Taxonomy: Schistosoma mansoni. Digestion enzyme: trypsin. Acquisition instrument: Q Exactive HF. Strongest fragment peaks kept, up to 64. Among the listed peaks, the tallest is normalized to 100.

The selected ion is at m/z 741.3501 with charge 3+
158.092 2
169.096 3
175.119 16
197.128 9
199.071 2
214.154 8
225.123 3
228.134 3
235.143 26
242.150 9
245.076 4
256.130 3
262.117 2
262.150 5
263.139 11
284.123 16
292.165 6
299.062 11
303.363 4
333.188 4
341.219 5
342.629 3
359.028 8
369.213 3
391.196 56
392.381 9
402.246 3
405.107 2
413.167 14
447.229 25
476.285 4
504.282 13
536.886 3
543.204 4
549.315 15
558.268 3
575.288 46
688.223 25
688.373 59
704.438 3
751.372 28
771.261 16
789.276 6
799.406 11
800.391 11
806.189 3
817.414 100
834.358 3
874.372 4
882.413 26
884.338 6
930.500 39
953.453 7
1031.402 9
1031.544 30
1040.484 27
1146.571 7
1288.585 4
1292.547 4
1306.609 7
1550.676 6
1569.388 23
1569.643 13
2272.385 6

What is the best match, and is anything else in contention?
YVQLPADEC(cam)DTIELQNASR (99%)

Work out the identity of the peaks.
m/z 158.092: y1-NH3
m/z 169.096: PA internal
m/z 175.119: y1
m/z 214.154: QL-CO internal
m/z 228.134: VQ internal
m/z 235.143: a2
m/z 242.150: QL internal
m/z 245.076: DE internal
m/z 262.150: y2
m/z 263.139: b2
m/z 284.123: PAD internal
m/z 333.188: y3
m/z 341.219: VQL internal
m/z 391.196: b3
m/z 405.107: DEC(cam) internal
m/z 413.167: PADE internal
m/z 447.229: y4
m/z 476.285: a4
m/z 504.282: b4
m/z 558.268: y5-NH3
m/z 575.288: y5
m/z 688.223: PADEC(cam)D internal
m/z 688.373: y6
m/z 799.406: y7-H2O
m/z 800.391: y7-NH3
m/z 817.414: y7
m/z 930.500: y8
m/z 1031.544: y9
m/z 1146.571: y10
m/z 1288.585: y11-H2O
m/z 1292.547: b11
m/z 1306.609: y11
m/z 1550.676: y13
Probable co-eluting peptide: YKPDTNDYSVSAMSDFVQR/3 at m/z 741.67, with b2 292.165, y3 402.246, y4 549.315, y6 751.372, b7 834.358, y7 882.413, y8 953.453, y9 1040.484